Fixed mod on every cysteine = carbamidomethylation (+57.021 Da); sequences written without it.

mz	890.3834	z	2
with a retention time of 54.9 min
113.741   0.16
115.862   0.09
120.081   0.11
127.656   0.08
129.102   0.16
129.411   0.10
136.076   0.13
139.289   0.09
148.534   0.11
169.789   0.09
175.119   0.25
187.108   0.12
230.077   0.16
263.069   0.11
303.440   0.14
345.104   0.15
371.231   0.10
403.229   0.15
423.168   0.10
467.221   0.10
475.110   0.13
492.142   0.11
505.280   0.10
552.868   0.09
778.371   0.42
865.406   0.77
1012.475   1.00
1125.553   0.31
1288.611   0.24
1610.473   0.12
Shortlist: {"NDDM(ox)YLFSPYDVER": "99%"}
Modifications: oxidation on M4 | Molecular formula: C78H110N18O28S | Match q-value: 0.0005 | Organism: Mycobacterium tuberculosis | Order not fixed by the main ion series: N1-D2, P9-D11, V12-E13
Explained peaks: 120.081 = imm F, 136.076 = imm Y, 175.119 = y1, 230.077 = b2, 263.069 = int. DM(ox), 345.104 = b3, 403.229 = y3, 475.110 = b4-NH3, 492.142 = b4, 778.371 = y6, 865.406 = y7, 1012.475 = y8, 1125.553 = y9, 1288.611 = y10

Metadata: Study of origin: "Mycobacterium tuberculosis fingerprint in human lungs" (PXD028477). Organisms in this study: Homo sapiens and Mycobacterium tuberculosis H37Rv. The digestion used trypsin. Spectrometer: Q Exactive HF-X.